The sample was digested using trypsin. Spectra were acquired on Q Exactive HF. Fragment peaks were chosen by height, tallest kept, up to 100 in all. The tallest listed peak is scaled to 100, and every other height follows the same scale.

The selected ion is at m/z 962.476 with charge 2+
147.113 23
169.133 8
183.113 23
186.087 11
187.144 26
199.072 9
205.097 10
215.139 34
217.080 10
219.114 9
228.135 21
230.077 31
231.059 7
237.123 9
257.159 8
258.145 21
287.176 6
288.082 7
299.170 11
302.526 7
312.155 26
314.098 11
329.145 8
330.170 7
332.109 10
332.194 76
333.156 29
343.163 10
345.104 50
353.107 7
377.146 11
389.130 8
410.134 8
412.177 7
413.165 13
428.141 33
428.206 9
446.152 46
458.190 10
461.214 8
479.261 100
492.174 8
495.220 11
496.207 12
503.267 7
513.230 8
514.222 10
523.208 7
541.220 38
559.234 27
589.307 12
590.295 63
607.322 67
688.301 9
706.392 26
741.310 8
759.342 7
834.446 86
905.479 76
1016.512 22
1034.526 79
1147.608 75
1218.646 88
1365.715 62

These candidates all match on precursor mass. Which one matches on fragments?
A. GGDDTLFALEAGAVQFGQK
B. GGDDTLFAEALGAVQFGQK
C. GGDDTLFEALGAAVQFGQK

Best fit: A
Looking at matched b and y ions, we get 15 for A, 13 for B and 12 for C.

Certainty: secure, 99%
Annotated peaks: 479.26 -> y4, 1218.65 -> y12, 834.45 -> y8, 1034.53 -> y10, 905.48 -> y9, 332.19 -> y3, 1147.61 -> y11, 607.32 -> y5, 590.30 -> y5-NH3, 1365.72 -> y13, 345.10 -> b4, 446.15 -> b5, 541.22 -> b6-H2O, 215.14 -> int. TL, 428.14 -> b5-H2O, 230.08 -> b3, 333.16 -> int. QFG, 559.23 -> b6, 706.39 -> y6, 187.14 -> int. TL-CO, 147.11 -> y1, 1016.51 -> y10-H2O, 228.14 -> int. VQ, 258.15 -> y2-NH3, 186.09 -> int. GQ, 299.17 -> int. AVQ, 314.10 -> int. DDT-H2O, 332.11 -> int. DDT, 205.10 -> int. FG, 217.08 -> int. DT, 219.11 -> int. FA, 199.07 -> int. DT-H2O, 461.21 -> int. QFGQ, 329.15 -> int. EAGA, 389.13 -> int. GDDT, 257.16 -> y2-H2O, 288.08 -> int. GDD, 231.06 -> int. DD